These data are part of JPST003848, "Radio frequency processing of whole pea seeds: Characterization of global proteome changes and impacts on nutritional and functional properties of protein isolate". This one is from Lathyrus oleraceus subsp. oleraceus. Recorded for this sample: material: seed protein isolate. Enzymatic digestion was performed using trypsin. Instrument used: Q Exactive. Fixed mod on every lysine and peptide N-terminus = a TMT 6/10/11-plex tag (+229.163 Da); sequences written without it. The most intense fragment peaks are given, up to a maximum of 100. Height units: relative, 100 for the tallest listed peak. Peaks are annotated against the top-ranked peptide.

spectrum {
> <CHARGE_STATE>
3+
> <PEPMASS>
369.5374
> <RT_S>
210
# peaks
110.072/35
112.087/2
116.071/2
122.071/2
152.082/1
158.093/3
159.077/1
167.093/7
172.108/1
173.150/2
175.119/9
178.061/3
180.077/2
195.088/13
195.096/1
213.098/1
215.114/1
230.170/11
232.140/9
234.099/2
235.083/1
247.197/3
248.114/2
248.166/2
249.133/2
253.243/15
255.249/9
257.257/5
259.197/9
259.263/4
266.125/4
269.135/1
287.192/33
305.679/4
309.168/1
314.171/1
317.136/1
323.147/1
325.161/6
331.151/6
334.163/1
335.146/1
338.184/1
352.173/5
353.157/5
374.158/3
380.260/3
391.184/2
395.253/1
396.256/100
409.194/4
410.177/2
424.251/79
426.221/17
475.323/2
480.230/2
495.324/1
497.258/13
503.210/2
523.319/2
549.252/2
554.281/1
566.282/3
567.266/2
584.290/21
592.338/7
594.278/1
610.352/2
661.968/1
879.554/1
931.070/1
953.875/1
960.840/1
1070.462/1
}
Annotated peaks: {"imm(H)": 110.07, "imm(R-NH3)": 112.09, "y1-NH3+": 158.09, "int SA": 159.08, "int GH-CO": 167.09, "y1+": 175.12, "int GH": 195.09, "y2-NH3+": 215.11, "tag ion": 230.17, "y2+": 232.14, "y5++": 249.13, "a1+": 259.20, "int AGH": 266.13, "b1+": 287.19, "b4++": 305.68, "int AGHG": 323.15, "y3-NH3+": 352.17, "int SAGH": 353.16, "a2+": 396.26, "y4-NH3+": 409.19, "b2+": 424.25, "y4+": 426.22, "y5-NH3+": 480.23, "a3+": 495.32, "y5+": 497.26, "b3+": 523.32, "y6-H2O+": 566.28, "y6-NH3+": 567.27, "y6+": 584.29, "b4-H2O+": 592.34, "b4+": 610.35}
Best match: GHVSAGHGR, 0.99
PTMs: only the fixed ones
Molecular formula: C43[13C]4H76N17[15N]O13
Calculated mass: 1105.5944 Da
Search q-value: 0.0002